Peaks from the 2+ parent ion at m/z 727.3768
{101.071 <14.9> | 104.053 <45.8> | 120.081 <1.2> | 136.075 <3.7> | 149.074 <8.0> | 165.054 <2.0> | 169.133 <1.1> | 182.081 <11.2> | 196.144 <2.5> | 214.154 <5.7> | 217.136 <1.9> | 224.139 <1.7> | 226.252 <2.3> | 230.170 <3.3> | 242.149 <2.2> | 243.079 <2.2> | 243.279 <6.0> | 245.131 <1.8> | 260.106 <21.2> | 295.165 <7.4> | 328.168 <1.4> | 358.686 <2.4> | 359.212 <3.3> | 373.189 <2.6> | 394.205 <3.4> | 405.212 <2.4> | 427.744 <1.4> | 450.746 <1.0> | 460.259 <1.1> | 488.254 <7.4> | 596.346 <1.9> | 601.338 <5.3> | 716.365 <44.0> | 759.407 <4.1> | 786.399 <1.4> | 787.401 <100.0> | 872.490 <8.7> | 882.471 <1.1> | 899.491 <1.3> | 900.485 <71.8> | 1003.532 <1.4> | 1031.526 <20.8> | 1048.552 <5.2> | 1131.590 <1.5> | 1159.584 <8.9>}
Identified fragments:
787.401 → b5
900.485 → b6
104.053 → immonium M
716.365 → b4
260.106 → MQ internal
1031.526 → b7
101.071 → immonium Q
182.081 → y1
1159.584 → b8
872.490 → a6
295.165 → y2
488.254 → b2
214.154 → QI-CO internal
601.338 → b3
759.407 → a5
136.075 → immonium Y
359.212 → b1
230.170 → tag ion
373.189 → IMQ internal
405.212 → y3-H2O
242.149 → QI internal
217.136 → IM-CO internal
245.131 → IM internal
1131.590 → a8
1003.532 → a7
460.259 → a2
882.471 → b6-H2O
Leading candidate: [TMT6plex]-EELDAIMQIY
Certainty: 99%
Alternatives: none
Modifications: a TMT 6/10/11-plex tag on the N-terminus; Formula: C62[13C]4H105N12[15N]O21S; Species: Nematostella vectensis; Neutral mass: 1452.739 Da

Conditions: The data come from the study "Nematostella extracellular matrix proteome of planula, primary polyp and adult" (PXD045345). The sample is from Nematostella vectensis. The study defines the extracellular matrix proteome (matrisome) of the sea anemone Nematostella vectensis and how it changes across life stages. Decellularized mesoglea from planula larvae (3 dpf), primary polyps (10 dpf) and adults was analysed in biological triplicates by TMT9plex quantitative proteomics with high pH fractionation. The sample: material: decellularized mesoglea (extracellular matrix). The protease here was trypsin. Instrument = Q Exactive.